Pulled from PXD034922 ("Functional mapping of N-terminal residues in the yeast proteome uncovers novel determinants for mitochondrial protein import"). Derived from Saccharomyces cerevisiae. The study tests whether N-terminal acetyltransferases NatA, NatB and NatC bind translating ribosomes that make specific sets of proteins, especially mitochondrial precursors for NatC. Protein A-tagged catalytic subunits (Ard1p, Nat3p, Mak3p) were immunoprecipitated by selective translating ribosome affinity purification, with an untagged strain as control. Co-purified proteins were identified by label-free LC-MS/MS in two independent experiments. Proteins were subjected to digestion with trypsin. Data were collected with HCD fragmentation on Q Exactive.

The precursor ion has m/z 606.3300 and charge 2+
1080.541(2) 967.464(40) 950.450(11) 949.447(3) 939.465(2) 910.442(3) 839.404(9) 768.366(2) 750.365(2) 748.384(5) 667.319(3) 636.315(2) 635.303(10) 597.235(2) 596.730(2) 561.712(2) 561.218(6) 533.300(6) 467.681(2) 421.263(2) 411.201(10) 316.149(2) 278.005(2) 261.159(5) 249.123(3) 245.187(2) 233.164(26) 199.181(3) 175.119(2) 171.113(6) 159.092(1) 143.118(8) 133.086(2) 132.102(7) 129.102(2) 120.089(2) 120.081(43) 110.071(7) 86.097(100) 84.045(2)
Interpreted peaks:
| m/z | ion |
|---|---|
| 132.102 | y1+ |
| 245.187 | y2+ |
| 421.263 | b4+ |
| 667.319 | b6+ |
| 768.366 | b7+ |
| 839.404 | b8+ |
| 910.442 | b9+ |
| 967.464 | b10+ |
| 1080.541 | b11+ |
| 750.365 | b7-H2O+ |
| 411.201 | b8-H2O++ |
| 949.447 | b10-H2O+ |
| 939.465 | a10+ |
| 143.118 | internal LG-CO |
| 171.113 | internal LG |
| 86.097 | Imm-L/I |
| 110.071 | Imm-H |
Call: HLGLMDTAAGIL
Estimated confidence: highly likely
PTMs: none
Molecular formula: C53H90N14O16S
Calculated mass: 1210.6380 Da
Precursor error: +6.1 ppm
Bonds covered: 7 of 11
From protein: N-terminal acetyltransferase A complex subunit NAT1 (NAT1, P12945)
Position in protein: 430-441
Taxon: Saccharomyces cerevisiae
Precursor neutral mass: 1210.645 Da
Cleavage: one end was not made by the enzyme
Order taken from the database: H1-L4, M5-D6